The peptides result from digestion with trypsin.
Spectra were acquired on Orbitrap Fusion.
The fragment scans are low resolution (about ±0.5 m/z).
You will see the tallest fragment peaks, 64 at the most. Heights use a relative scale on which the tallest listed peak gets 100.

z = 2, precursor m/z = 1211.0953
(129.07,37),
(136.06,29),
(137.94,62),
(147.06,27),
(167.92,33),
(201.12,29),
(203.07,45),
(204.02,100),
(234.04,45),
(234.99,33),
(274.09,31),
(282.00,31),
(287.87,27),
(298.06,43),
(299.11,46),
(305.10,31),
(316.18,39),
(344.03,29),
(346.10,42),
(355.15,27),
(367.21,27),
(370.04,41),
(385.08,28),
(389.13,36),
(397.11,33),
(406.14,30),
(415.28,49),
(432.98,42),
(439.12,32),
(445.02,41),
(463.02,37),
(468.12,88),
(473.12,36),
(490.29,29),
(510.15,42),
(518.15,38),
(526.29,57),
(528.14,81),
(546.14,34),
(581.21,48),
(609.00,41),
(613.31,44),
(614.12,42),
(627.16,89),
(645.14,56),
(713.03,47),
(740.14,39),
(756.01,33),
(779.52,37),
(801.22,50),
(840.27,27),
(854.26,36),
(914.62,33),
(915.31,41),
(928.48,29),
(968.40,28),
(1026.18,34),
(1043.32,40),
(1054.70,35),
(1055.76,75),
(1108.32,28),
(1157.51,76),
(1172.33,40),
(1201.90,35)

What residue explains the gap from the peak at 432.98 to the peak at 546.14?
The peaks are 113.16 apart, matching leucine or isoleucine (L/I) with residue mass 113.08.

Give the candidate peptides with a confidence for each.
TEDSIVLGIGTYEQNGYIYASK (prob. 0.99)

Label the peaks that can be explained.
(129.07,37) ?,
(136.06,29) imm. Y,
(137.94,62) ?,
(147.06,27) y1,
(167.92,33) ?,
(201.12,29) ?,
(203.07,45) a2,
(204.02,100) ?,
(234.04,45) y2,
(234.99,33) ?,
(274.09,31) ?,
(282.00,31) ?,
(287.87,27) ?,
(298.06,43) ?,
(299.11,46) ?,
(305.10,31) y3,
(316.18,39) ?,
(344.03,29) ?,
(346.10,42) b3,
(355.15,27) ?,
(367.21,27) ?,
(370.04,41) ?,
(385.08,28) ?,
(389.13,36) ?,
(397.11,33) ?,
(406.14,30) ?,
(415.28,49) ?,
(432.98,42) b4,
(439.12,32) ?,
(445.02,41) ?,
(463.02,37) ?,
(468.12,88) y4,
(473.12,36) ?,
(490.29,29) ?,
(510.15,42) ?,
(518.15,38) ?,
(526.29,57) ?,
(528.14,81) b5-H2O,
(546.14,34) b5,
(581.21,48) y5,
(609.00,41) ?,
(613.31,44) ?,
(614.12,42) ?,
(627.16,89) b6-H2O,
(645.14,56) b6,
(713.03,47) ?,
(740.14,39) ?,
(756.01,33) ?,
(779.52,37) ?,
(801.22,50) y7,
(840.27,27) ?,
(854.26,36) ?,
(914.62,33) ?,
(915.31,41) y8,
(928.48,29) b9,
(968.40,28) b10-NH3,
(1026.18,34) ?,
(1043.32,40) y9,
(1054.70,35) ?,
(1055.76,75) ?,
(1108.32,28) ?,
(1157.51,76) ?,
(1172.33,40) y10,
(1201.90,35) precursor-H2O++

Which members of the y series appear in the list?
y1, y2, y3, y4, y5, y7, y8, y9 and y10.

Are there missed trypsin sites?
It has none.